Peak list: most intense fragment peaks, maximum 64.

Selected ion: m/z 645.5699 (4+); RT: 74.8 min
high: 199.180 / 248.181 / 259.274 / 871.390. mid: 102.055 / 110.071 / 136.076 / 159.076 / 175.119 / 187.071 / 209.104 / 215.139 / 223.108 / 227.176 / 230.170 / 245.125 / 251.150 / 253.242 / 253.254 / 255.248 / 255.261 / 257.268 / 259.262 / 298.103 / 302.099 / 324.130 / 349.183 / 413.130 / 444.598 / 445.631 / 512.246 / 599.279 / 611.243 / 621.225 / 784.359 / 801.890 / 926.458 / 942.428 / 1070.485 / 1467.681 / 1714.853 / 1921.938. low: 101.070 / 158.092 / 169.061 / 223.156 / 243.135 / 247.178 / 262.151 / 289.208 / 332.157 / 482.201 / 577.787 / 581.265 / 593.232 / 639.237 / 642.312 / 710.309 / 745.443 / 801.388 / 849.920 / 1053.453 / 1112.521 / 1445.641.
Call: [+229.1629]-LLEGEDAHLSSQQASGQSYSSR
Assignment confidence: 0.90
Elemental formula: C104[13C]4H172N31[15N]O41 | Calculated monoisotopic mass: 2578.2462 Da | Mass error: +1.7 ppm | Matched intensity: 36% | Backbone bonds with an ion: 9 of 21 | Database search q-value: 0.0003 | Source protein: Keratin, type I cytoskeletal 16 (KRT16, P08779) | Protein's organism: Homo sapiens | Stretches of unproven order: L1-Q12, G16-Q17
Peaks accounted for: y1 175.119, y2 262.151, y3 349.183, y4 512.246, y5 599.279, y7 784.359, y8 871.390, y9 942.428, y10 1070.485, y1-17 158.092, y2-17 245.125, y3-17 332.157, y5-18 581.265, y6-17 710.309, y10-17 1053.453, y14-18 1467.681, int(GED) 302.099, int(DAH) 324.130, immonium Q 101.070, immonium E 102.055, immonium H 110.071, immonium Y 136.076, intact tag 230.170

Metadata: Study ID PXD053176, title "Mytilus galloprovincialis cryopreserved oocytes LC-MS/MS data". The sample material stems from Mytilus galloprovincialis. Sample details: material: oocytes; multiplexed conditions: seawater control, DMSO 1.5 M, ethylene glycol 1.5 M, each cryoprotectant with flash freezing or monitored slow freezing; fraction: 8. Enzymatic digestion was performed using trypsin. The data come from LTQ Orbitrap Elite.